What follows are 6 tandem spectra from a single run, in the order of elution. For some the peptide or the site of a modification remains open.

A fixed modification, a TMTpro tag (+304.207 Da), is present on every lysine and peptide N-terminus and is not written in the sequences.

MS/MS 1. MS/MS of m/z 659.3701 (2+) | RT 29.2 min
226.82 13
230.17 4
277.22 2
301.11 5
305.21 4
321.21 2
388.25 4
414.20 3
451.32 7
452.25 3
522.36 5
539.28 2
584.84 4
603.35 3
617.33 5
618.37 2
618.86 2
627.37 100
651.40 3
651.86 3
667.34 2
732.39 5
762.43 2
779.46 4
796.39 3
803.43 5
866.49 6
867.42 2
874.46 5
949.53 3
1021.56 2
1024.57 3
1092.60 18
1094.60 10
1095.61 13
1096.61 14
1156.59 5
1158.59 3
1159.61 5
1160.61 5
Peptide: M(+15.99)SAGSP(+15.99)K
Conf.: low, 40%
Other candidates: something else (low, 60%)
Explained peaks:
305.21: cleaved tag
451.32: y1
452.25: b1
539.28: b2
627.37: precursor-CH4SO++
651.40: y3
667.34: b4
762.43: y5-NH3
779.46: y5
866.49: y6
867.42: b6

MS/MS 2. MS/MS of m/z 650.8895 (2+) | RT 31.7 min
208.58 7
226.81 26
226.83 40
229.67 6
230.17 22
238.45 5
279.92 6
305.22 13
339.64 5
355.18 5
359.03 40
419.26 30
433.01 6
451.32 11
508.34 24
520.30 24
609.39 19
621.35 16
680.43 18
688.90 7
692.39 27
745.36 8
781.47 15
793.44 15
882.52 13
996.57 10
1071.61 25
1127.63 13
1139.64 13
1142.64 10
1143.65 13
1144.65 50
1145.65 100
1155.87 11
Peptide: NTTATGK
Conf.: high, 99%
Molecular formula: C43[13C]14H99N11[15N]4O18
Intensity explained: 35%
Termini: one end was not made by the enzyme
Stretches of unproven order: none
Explained peaks:
305.22: cleaved tag
419.26: b1
451.32: y1
508.34: y2
520.30: b2
609.39: y3
621.35: b3
680.43: y4
692.39: b4
781.47: y5
793.44: b5
882.52: y6

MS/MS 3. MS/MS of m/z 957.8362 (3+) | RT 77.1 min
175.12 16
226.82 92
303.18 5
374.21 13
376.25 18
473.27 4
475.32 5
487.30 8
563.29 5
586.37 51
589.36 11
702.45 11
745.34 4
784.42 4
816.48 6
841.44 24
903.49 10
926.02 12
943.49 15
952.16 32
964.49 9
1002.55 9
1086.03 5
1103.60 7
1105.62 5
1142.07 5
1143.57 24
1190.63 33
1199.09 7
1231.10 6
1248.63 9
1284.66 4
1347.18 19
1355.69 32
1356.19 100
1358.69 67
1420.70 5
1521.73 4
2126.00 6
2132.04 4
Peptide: AVNLNEGTLTLNDSTVTTDVIAQR with a sodium ion in place of a proton (+21.982 Da) (unlocalised)
Conf.: fairly high, 90%
Explained peaks:
175.12: y1
303.18: y2
374.21: y3
376.25: b1
475.32: b2
487.30: y4
586.37: y5
589.36: b3
702.45: b4
816.48: b5
903.49: y8
952.16: precursor-NH3+++
1002.55: b7
1103.60: b8
1142.07: y21++
1190.63: y11
1199.09: y22++
1248.63: y23++

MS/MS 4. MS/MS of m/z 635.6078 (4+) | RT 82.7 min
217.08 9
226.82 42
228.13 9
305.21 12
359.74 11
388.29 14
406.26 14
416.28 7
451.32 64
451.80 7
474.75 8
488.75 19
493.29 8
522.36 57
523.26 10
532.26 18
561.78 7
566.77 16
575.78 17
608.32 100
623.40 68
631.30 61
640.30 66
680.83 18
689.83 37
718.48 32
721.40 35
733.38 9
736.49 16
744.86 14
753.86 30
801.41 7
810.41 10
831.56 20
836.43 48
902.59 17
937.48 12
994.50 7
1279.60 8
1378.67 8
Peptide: none found

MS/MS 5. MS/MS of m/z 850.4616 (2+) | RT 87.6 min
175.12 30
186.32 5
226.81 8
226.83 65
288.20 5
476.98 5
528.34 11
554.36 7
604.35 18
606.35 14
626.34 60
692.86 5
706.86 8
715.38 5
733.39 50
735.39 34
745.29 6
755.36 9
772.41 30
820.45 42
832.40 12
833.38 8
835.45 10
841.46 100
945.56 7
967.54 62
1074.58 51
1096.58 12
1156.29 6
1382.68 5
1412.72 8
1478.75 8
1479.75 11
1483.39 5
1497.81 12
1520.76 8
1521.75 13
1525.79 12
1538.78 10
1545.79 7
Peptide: AIDLIDEAASSIR plus a sodium ion in place of a proton (+21.982 Da), site not determined
Conf.: low, 40%
Other candidates: something else (low, 60%)
Explained peaks:
175.12: y1
288.20: y2
604.35: y6
626.34: b3
715.38: y7-H2O
733.39: y7
841.46: precursor-H2O++
967.54: b6
1074.58: y10
1096.58: b7
1412.72: b11
1497.81: a12
1525.79: b12

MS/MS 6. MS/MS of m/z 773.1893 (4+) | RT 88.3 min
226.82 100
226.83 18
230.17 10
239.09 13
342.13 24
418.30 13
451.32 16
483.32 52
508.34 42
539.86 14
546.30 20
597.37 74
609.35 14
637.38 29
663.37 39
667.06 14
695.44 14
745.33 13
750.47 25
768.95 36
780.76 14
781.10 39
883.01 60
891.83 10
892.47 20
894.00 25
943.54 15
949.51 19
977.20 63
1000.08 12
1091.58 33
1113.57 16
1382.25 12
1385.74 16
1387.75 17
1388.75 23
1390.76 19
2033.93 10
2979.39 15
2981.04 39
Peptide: IKDLDITELDVLPEDLEGK + a sodium ion in place of a proton (+21.982 Da) (site open)
Conf.: fairly high, 90%
From protein: DNA-directed RNA polymerase subunit beta (rpoB, Q6MJ09)
Explained peaks:
342.13: int. PED
418.30: b1
451.32: y1
483.32: b3++
508.34: y2
539.86: b4++
546.30: y7++
597.37: b5++
637.38: y3
695.44: b7-H2O++
750.47: y4
768.95: b8++
892.47: y13++
894.00: b10++
943.54: b11++
1000.08: b12++
1091.58: y7

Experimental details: The peptides come from proteins digested with trypsin. The mass spectrometer was Orbitrap Fusion Lumos.